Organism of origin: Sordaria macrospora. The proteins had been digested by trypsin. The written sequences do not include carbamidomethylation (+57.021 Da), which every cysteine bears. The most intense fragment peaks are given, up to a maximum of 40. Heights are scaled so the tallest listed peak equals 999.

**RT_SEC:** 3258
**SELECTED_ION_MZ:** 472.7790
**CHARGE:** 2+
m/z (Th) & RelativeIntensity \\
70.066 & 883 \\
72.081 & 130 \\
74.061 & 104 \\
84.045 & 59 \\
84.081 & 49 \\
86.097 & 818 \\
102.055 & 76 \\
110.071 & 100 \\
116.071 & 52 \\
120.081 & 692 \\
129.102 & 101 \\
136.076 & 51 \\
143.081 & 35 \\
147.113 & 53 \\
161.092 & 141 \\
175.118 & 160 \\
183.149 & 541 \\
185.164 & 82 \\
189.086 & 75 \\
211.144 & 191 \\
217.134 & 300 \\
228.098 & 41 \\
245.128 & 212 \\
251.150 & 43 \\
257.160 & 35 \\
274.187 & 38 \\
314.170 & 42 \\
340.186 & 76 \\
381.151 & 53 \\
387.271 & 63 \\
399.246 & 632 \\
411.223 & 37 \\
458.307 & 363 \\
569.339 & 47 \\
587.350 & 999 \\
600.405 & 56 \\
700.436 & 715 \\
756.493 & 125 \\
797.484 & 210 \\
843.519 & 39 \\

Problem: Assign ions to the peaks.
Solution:
175.118 → y1
274.187 → y2
387.271 → y3
458.307 → y4
587.350 → y5
700.436 → y6
797.484 → y7
399.246 → y7 2+
245.128 → b2
257.160 → y2-NH3
569.339 → y5-H2O
217.134 → a2
183.149 → int(PI-CO)
211.144 → int(PI)
314.170 → int(IEA)
340.186 → int(PIE)
411.223 → int(PIEA)
70.066 → P immonium
72.081 → V immonium
84.045 → E-H2O immonium
86.097 → L/I immonium
102.055 → E immonium
120.081 → F immonium

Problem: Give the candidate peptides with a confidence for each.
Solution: {"FPIEAIVR": "90%"}

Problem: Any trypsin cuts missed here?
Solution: No missed sites.

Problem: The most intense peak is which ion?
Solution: At m/z 587.350: y5, corresponding to the last 5 residues (EAIVR), charge 1+.

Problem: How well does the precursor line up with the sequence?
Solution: Calculation gives m/z 472.7818, hence an error of -6.0 ppm.

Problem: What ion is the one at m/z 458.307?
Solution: m/z 458.307 represents y4, namely the last 4 residues (AIVR), charge 1+.